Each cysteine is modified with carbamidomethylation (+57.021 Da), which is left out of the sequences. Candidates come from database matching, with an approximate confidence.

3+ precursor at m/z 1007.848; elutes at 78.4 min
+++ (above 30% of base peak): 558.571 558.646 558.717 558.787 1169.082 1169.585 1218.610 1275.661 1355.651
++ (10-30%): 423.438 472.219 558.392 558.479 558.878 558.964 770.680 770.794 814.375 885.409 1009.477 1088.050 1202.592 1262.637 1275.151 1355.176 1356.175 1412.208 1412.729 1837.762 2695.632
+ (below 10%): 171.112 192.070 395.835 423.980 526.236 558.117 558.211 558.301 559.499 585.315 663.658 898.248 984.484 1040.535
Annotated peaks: 1169.585 y23^2 isotope | 1169.082 y23^2 | 1218.610 y24^2 | 1275.661 y25^2 isotope | 1275.151 y25^2 | 814.375 y8 | 1262.637 b10 | 885.409 y9 | 472.219 b4 | 1355.176 y26^2 | 585.315 b5 | 984.484 y10 | 171.112 a2
Sequences that fit: {"TPLCLVYCVRPGGPIAGPQVAGANENPGR picked at isotope +1": "highly likely, 90%"}
Calculated mass: 3019.5120 Da
Source protein: Protein KTI12 homolog (KTI12, Q96EK9)
Location: 100-128
Protein's organism: Homo sapiens

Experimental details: The sample originates from Homo sapiens. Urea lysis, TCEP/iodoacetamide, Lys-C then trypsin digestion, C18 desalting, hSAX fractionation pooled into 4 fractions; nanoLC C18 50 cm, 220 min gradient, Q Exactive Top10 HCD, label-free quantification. Experimental condition: strain: NB4; material: cells; medium: RPMI-1640; method: label-free nanoLC-MS/MS, Q Exactive, Top10 HCD. The proteins had been digested by trypsin. Peptides were fragmented with HCD.